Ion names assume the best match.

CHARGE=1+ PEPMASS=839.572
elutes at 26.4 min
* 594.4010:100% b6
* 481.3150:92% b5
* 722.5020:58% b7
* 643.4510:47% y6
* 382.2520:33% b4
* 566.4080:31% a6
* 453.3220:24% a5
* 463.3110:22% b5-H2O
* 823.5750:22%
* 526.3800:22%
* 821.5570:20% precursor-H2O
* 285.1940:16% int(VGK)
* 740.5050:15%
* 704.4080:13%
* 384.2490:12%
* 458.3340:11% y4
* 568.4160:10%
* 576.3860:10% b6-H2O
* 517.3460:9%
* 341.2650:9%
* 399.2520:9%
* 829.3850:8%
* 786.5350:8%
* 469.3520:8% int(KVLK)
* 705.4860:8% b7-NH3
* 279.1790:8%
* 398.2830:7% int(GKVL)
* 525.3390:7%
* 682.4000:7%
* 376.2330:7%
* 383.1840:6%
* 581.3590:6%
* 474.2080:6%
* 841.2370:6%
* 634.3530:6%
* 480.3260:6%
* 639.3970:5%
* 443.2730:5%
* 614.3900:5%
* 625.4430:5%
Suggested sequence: PVGKVLKV, probability 98%
Theoretical neutral mass: 838.5640 Da; Intensity explained: 69%; Backbone bonds with an ion: 5 of 7; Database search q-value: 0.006; From protein: E3 ubiquitin-protein ligase UBR5 (UBR5, O95071); Residues: 666-673; Species: Homo sapiens; Observed mass: 838.565 Da; Order not fixed by the main ion series: P1-V2, G3-K4

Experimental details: Source organism: Homo sapiens. Which protease was used? None; the peptides were measured undigested. The experiment used timsTOF SCP as its mass spectrometer.